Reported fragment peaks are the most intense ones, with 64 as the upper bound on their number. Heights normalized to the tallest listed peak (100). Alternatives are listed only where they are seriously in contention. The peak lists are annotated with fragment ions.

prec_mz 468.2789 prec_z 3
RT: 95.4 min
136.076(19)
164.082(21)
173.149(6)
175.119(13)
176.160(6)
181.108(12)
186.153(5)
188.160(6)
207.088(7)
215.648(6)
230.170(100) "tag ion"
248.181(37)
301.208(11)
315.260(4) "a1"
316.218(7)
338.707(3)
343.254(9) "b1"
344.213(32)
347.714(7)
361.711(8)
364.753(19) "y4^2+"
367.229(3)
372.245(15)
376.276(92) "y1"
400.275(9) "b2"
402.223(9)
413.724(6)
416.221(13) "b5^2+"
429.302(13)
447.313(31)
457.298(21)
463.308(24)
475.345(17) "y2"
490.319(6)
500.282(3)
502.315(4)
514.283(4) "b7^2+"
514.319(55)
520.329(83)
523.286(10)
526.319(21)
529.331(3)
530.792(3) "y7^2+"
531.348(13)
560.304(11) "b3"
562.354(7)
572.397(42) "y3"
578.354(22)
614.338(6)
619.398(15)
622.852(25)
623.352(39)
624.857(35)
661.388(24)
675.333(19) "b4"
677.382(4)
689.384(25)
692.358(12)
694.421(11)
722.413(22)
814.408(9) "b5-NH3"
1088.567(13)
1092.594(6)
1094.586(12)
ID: [TMT6plex]-LGC[Carbamidomethyl]DRPVK[TMT6plex] 99%
Modifications: a TMT 6/10/11-plex tag on the N-terminus, carbamidomethylation on C3 and a TMT 6/10/11-plex tag on K8 | Molecular formula: C55[13C]8H109N15[15N]2O16S | Precursor error: -1.4 ppm | Share of listed intensity explained: 30% | Cleavages seen: 7 of 7 | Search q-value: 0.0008 | Source protein: F-box-like/WD repeat-containing protein TBL1X (TBL1X, O60907) | Residues: 399-406 | Observed mass: 1401.815 Da

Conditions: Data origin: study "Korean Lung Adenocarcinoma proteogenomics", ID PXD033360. Organism(s): Homo sapiens. Sample details: material: lung tissue; clinical group: never-smoker lung adenocarcinoma without EGFR or ALK alteration; extract: tryptic peptides, high-pH reversed-phase fraction, global proteome; fraction: 8. Cleaved with trypsin. For these measurements the instrument was Q Exactive and fragmentation was done by HCD.